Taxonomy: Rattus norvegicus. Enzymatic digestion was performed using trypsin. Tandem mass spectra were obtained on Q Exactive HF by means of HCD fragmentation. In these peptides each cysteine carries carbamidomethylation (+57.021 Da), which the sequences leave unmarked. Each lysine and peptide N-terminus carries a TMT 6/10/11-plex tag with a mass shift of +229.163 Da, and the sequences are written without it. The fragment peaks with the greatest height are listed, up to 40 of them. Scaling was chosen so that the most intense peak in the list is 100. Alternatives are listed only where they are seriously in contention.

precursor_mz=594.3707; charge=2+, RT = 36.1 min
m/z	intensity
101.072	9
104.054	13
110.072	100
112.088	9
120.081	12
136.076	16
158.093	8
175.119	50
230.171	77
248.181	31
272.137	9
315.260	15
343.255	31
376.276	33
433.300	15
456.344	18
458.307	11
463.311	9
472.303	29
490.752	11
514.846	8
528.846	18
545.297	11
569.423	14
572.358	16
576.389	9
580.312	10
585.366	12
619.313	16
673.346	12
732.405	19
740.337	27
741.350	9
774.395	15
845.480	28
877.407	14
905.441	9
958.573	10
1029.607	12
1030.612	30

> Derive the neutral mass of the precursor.
First m/z − 1.00728, then × 2: 1186.727 Da.

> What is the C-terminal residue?
Arginine (R).

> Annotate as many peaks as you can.
175.12	y_1 +R
619.31	y_6
732.41	y_7 +L
845.48	y_8 +L
343.26	b_1 +L
456.34	b_2 +L
569.42	b_3 +L
158.09	y_1-NH3
272.14	y_2-NH3
315.26	a_1
585.37	parent-H2O++
112.09	imm R-NH3
230.17	whole tag

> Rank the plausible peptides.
{"LLLGTTANR": "probable", "LIIAMLER": "unlikely"}
More than one sequence is compatible with the scan.